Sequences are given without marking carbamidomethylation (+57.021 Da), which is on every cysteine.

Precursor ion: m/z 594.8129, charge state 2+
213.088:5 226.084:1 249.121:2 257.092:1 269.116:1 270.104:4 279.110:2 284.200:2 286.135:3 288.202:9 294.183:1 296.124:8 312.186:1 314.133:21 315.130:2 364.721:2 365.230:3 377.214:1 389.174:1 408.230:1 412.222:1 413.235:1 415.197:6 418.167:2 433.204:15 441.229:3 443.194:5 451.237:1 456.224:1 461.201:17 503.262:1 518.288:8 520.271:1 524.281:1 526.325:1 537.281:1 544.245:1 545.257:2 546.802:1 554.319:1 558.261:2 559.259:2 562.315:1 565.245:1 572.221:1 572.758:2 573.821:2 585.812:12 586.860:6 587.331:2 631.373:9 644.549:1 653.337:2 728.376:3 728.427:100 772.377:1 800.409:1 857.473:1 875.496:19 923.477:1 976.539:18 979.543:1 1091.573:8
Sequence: PDTFPITELR
Probability: 0.99
Modified residues: none
Elemental formula: C54H85N13O17
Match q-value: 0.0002
Source protein: Trigger factor (tig, B2UQZ3)
Measured neutral mass: 1187.611 Da
Termini: one end was not made by the enzyme
Ion assignments: 213.088 b2 | 249.121 internal-TF | 286.135 a3 | 288.202 y2 | 296.124 b3-H2O | 314.133 b3 | 364.721 y6^2 | 433.204 a4 | 441.229 internal-PITE | 443.194 b4-H2O | 461.201 b4 | 518.288 y4 | 537.281 y9-H2O^2 | 554.319 internal-PITEL | 558.261 b5 | 585.812 prec-H2O^2 | 631.373 y5 | 653.337 b6-H2O | 728.427 y6 | 772.377 b7 | 857.473 y7-H2O | 875.496 y7 | 976.539 y8 | 1091.573 y9

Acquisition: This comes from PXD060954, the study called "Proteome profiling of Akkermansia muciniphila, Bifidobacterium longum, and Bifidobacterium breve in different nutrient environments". The biological source of the sample is Akkermansia muciniphila ATCC BAA-835. Sample details: strain: ATCC BAA-835; treatment: monoculture; medium: BHI base medium; material: cell pellet; time: 24 h. Protein digestion was performed with trypsin. Which instrument? timsTOF Pro.